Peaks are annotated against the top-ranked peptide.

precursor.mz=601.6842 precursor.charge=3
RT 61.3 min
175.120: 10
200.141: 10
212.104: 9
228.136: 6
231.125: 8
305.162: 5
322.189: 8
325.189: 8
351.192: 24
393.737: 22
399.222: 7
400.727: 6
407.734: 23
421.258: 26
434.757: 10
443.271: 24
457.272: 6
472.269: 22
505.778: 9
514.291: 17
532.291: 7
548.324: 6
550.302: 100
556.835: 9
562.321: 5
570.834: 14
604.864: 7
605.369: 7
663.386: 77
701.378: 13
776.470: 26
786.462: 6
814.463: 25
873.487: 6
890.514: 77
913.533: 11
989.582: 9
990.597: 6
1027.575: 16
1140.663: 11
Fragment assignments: y1 +R (175.12), y2 +F (322.19), y3 +V (421.26), y4 +E (550.30), y5 +I (663.39), y6 +L (776.47), y7 +N (890.51), y8 +V (989.58), b6 (701.38), b6 2+ (351.19), b7 +L (814.46), b7 2+ (407.73), b8 +V (913.53), b8 2+ (457.27), b9 +N (1027.58), b9 2+ (514.29), b10 +L (1140.66), b10 2+ (570.83), y2-NH3 (305.16), y4-H2O (532.29), y7-NH3 (873.49), b4-H2O (472.27), b7-NH3 2+ (399.22), b9-NH3 2+ (505.78), b10-NH3 2+ (562.32), a7 (786.46), internal NL-CO (200.14), internal PN (212.10), internal NL (228.14), internal PNL (325.19)
Match: [Gln->pyro-Glu]-QLKHPNLVNLIEVFR - likely; [Gln->pyro-Glu]-QLKHPNLVNLLEVFR - unlikely
Leucine and isoleucine cannot be told apart here.
Observed mass: 1802.031 Da

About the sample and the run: Organism of origin: Homo sapiens. Cleaved with trypsin. Fragmentation type: HCD.